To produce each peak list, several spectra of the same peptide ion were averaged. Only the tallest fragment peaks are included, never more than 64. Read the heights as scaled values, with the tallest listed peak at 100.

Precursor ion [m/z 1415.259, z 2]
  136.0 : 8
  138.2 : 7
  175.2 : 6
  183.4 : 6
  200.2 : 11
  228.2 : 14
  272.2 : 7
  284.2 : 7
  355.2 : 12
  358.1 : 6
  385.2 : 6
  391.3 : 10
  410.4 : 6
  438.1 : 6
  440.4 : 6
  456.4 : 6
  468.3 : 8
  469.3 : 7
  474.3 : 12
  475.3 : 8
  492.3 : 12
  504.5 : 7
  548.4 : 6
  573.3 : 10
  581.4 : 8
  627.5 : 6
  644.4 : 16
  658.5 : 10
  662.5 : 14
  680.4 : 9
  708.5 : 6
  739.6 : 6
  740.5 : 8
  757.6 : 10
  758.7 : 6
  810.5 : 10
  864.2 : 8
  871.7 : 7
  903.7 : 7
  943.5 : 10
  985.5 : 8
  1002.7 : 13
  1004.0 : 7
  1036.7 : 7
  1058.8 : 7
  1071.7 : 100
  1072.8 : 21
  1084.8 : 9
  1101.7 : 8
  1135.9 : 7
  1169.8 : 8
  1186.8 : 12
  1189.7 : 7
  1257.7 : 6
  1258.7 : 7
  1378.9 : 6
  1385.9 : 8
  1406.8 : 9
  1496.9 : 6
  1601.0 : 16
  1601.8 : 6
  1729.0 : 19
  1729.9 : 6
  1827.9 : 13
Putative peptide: NLYTVAINLVQSQQADPASTAEVLRK
Estimated confidence: 99%
Competing matches: n/a
Mods: none | Chemical formula: C123H205N35O41 | Residues the ladder does not order: N1-L2, V5-A6, I7-L9, S12-Q13, P17-A18, S19-K26
Labelled peaks:
m/z 136.0: imm(Y)
m/z 200.2: a2+
m/z 228.2: b2+
m/z 391.3: b3+
m/z 474.3: b4-H2O+
m/z 492.3: b4+
m/z 573.3: b5-H2O+
m/z 627.5: y5-NH3+
m/z 644.4: b6-H2O+
m/z 662.5: b6+
m/z 757.6: b7-H2O+ or y14++
m/z 871.7: b8-H2O+
m/z 903.7: y8+
m/z 1002.7: b9+
m/z 1071.7: y10+
m/z 1072.8: y10+ isotope
m/z 1084.8: b10-NH3+ or y20++
m/z 1101.7: b10+
m/z 1169.8: y22++
m/z 1186.8: y11+
m/z 1257.7: y12+
m/z 1385.9: y13+
m/z 1496.9: y14-NH3+
m/z 1601.0: y15+
m/z 1729.0: y16+
m/z 1729.9: y16+ isotope
m/z 1827.9: y17+

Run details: The biological source of the sample is Zea mays. Fragmentation technique: HCD. Fragment m/z values are accurate only to about 0.5.